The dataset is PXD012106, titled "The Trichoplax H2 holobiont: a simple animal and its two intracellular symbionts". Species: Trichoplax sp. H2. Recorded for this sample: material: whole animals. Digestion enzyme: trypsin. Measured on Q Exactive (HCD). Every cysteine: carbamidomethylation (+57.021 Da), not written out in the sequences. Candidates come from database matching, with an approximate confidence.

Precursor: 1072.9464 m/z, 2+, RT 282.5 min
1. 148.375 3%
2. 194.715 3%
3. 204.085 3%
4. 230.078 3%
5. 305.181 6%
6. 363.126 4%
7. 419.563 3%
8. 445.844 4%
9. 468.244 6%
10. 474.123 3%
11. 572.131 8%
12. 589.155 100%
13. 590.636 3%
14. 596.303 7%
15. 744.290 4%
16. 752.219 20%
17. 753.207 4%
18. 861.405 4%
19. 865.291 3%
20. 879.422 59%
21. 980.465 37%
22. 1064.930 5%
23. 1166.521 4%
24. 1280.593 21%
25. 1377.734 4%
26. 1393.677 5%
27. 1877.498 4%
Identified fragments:
| m/z | ion |
|---|---|
| 305.181 | y3 +GTK |
| 468.244 | y4 +Y |
| 596.303 | y5 +Q |
| 879.422 | y8 +PAD |
| 980.465 | y9 +T |
| 1280.593 | y11 +NW |
| 1393.677 | y12 +I |
| 474.123 | b4 |
| 589.155 | b5 +D |
| 752.219 | b6 +Y |
| 861.405 | y8-H2O |
| 572.131 | b5-NH3 |
Top candidate: CSEN[-17.0265]DYINWTPADQYGTK (more likely than not, 70%); none of these (less likely, 30%)
Measured neutral mass: 2143.878 Da